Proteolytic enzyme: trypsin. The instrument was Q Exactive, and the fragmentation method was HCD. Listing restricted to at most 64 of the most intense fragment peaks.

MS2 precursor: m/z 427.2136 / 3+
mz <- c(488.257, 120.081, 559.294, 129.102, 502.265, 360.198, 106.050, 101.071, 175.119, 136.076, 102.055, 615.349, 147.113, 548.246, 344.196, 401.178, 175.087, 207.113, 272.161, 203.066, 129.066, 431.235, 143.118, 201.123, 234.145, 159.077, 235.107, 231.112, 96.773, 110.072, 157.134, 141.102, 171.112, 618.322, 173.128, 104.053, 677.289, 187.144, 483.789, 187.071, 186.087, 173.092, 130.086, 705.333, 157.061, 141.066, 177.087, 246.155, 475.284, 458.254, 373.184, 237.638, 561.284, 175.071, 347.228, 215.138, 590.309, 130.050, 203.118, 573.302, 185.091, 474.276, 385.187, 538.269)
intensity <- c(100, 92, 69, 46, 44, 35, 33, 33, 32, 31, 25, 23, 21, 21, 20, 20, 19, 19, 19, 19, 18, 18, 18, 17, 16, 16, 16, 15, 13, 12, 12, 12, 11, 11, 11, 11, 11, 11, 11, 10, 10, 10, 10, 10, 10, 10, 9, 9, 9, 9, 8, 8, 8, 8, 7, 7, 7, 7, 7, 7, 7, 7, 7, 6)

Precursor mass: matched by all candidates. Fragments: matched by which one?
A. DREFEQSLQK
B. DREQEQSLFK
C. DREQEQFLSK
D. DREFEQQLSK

Choice D, DREFEQQLSK.

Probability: 0.99
Identified fragments:
- immonium F, 120.081
- y1-H2O, 129.102
- immonium Q, 101.071
- immonium E, 102.055
- y1, 147.113
- b4, 548.246
- b3, 401.178
- y2, 234.145
- b5, 677.289
- y1-NH3, 130.086
- y4, 475.284
- a3, 373.184
- y3, 347.228